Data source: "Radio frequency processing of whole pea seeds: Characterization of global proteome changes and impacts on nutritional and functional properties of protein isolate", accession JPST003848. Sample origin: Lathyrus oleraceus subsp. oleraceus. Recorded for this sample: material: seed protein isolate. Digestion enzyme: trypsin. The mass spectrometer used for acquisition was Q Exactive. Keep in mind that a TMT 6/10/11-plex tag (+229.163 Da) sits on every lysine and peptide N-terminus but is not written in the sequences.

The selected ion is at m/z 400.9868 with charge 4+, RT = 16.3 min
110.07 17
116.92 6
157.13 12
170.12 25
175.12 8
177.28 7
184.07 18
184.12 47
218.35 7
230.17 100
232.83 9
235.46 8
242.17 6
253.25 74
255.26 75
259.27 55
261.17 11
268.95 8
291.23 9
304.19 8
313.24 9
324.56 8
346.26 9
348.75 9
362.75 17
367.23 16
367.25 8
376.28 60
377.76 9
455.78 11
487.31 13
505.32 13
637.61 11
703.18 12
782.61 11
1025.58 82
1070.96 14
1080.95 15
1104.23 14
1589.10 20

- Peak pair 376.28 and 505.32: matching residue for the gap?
  The difference is 129.04, which corresponds to glutamate (E), residue mass 129.04.

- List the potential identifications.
  HKGEDAEK (confidence 0.99)

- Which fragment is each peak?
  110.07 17 H immonium
116.92 6 unassigned
157.13 12 unassigned
170.12 25 unassigned
175.12 8 unassigned
177.28 7 unassigned
184.07 18 unassigned
184.12 47 b1²⁺
218.35 7 unassigned
230.17 100 intact tag
232.83 9 unassigned
235.46 8 unassigned
242.17 6 b2³⁺
253.25 74 unassigned
255.26 75 unassigned
259.27 55 unassigned
261.17 11 b3³⁺
268.95 8 unassigned
291.23 9 unassigned
304.19 8 b4³⁺
313.24 9 unassigned
324.56 8 unassigned
346.26 9 unassigned
348.75 9 unassigned
362.75 17 b2²⁺
367.23 16 b1
367.25 8 unassigned
376.28 60 y1
377.76 9 unassigned
455.78 11 b4²⁺
487.31 13 y2-H2O
505.32 13 y2
637.61 11 unassigned
703.18 12 unassigned
782.61 11 unassigned
1025.58 82 b5
1070.96 14 unassigned
1080.95 15 unassigned
1104.23 14 unassigned
1589.10 20 unassigned